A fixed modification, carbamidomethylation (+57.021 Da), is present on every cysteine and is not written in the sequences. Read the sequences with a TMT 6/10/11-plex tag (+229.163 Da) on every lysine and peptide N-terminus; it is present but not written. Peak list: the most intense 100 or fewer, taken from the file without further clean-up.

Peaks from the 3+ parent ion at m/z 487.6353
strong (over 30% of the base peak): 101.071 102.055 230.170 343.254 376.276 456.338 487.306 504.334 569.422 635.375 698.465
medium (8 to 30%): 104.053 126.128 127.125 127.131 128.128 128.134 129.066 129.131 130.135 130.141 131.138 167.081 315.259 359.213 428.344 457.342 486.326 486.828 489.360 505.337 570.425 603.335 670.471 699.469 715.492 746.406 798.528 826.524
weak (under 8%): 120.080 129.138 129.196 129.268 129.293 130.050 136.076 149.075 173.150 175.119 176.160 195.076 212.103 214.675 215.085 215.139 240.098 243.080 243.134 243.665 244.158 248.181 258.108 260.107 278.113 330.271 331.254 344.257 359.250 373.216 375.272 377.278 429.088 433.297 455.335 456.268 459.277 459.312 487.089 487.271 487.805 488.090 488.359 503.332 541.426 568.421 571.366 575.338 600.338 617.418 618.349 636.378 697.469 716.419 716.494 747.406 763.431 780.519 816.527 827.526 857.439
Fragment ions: 376.276 (y1) | 504.334 (y2) | 635.375 (y3) | 763.431 (y4) | 343.254 (b1) | 456.338 (b2) | 569.422 (b3) | 698.465 (b4) | 826.524 (b5) | 359.250 (y1-NH3) | 486.326 (y2-H2O) | 244.158 (y2-NH3++) | 618.349 (y3-NH3) | 746.406 (y4-NH3) | 315.259 (a1) | 428.344 (a2) | 541.426 (a3) | 670.471 (a4) | 798.528 (a5) | 215.139 (internal LE-CO) | 240.098 (internal EQ-H2O) | 243.134 (internal LE) | 258.108 (internal EQ) | 260.107 (internal QM) | 101.071 (imm Q) | 102.055 (imm E) | 104.053 (imm M) | 230.170 (whole tag) | 126.128 (reporter ion) | 127.125 (reporter ion) | 127.131 (reporter ion) | 128.128 (reporter ion) | 128.134 (reporter ion) | 129.131 (reporter ion) | 129.138 (reporter ion) | 130.135 (reporter ion) | 130.141 (reporter ion) | 131.138 (reporter ion) | 344.257 (b1 isotope) | 377.278 (y1 isotope) | 457.342 (b2 isotope) | 505.337 (y2 isotope) | 570.425 (b3 isotope) | 636.378 (y3 isotope) | 699.469 (b4 isotope) | 747.406 (y4-NH3 isotope) | 827.526 (b5 isotope)
Ranked matches:
1. LILEQMQK [99%]
Error: +0.2 ppm
Cleavages seen: 7 of 7
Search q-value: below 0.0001
Protein match: Stress-induced-phosphoprotein 1 (Stip1, O35814)
Taxon: Rattus norvegicus
Residues whose order the peaks leave open: none

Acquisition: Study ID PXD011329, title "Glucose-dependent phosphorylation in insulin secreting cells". The origin of the sample is Rattus norvegicus. Sample details: strain: INS-1E; material: cell lysate; medium: Krebs-Ringer bicarbonate HEPES buffer; multiplexed conditions: high glucose 16.7 mM and low glucose 2.5 mM at 5, 30 and 60 min. The enzyme used for digestion was trypsin. Run on LTQ Orbitrap Elite.